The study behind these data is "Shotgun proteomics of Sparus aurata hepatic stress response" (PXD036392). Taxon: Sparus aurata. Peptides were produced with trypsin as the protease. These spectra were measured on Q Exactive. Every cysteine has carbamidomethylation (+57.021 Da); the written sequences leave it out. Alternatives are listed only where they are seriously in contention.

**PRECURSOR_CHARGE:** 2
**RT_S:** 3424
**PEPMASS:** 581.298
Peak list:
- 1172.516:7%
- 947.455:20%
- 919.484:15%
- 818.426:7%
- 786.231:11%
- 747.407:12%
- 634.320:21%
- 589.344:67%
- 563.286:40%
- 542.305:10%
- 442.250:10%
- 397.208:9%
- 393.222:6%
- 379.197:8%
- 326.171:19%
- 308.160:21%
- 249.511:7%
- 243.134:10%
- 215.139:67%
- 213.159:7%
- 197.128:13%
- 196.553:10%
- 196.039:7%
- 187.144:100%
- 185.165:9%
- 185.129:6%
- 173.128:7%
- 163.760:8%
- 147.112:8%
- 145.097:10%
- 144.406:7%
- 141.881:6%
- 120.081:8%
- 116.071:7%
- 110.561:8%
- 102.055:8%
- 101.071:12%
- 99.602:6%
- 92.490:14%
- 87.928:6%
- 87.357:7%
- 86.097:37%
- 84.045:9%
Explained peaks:
mz,ion
84.045,immonium E-H2O
86.097,immonium L/I
102.055,immonium E
120.081,immonium F
187.144,a2
197.128,b2-H2O
215.139,b2
243.134,int LE
326.171,b3-H2O
393.222,y3
589.344,y5
947.455,y8
Top hit: TLENDPVFAR (prob. 90%)
Modified residues: none
Chemical formula: C51H80N14O17
Calculated monoisotopic mass: 1160.5826 Da
Cleavages seen: 3 of 9
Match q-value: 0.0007
Stretches of unproven order: T1-L2, E3-D5, P6-V7, F8-R10